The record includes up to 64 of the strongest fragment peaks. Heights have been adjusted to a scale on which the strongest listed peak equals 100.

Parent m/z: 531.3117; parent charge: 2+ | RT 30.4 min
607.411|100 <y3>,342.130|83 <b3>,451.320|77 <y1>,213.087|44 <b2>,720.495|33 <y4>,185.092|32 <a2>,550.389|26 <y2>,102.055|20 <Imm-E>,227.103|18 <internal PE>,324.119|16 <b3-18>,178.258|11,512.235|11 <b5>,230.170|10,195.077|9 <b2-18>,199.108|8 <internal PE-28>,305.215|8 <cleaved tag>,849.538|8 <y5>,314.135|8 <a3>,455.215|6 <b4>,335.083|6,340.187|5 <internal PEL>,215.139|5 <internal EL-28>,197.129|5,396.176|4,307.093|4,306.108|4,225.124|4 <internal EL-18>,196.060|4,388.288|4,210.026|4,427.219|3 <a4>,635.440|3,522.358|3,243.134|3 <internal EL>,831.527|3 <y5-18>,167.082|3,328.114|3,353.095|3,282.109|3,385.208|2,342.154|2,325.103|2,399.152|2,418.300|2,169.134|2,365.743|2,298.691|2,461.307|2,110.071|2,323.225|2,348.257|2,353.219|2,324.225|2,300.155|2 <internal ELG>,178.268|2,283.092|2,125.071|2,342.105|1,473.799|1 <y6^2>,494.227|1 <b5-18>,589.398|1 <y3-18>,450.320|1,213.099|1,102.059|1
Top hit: DPELGVK[TMTpro]
Conf.: confident
Theoretical neutral mass: 1060.6089 Da
Mass error: -0.1 ppm
Intensity explained: 83%
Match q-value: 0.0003
Source protein: Elongation factor Tu, mitochondrial (Tufm, Q8BFR5)
Species: Mus musculus

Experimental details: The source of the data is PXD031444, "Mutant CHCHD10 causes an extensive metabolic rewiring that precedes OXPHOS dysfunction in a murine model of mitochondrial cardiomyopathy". Organism: Mus musculus. Sample details: material: heart. The proteins were cleaved with trypsin. Which instrument and fragmentation? Orbitrap Fusion Lumos and HCD.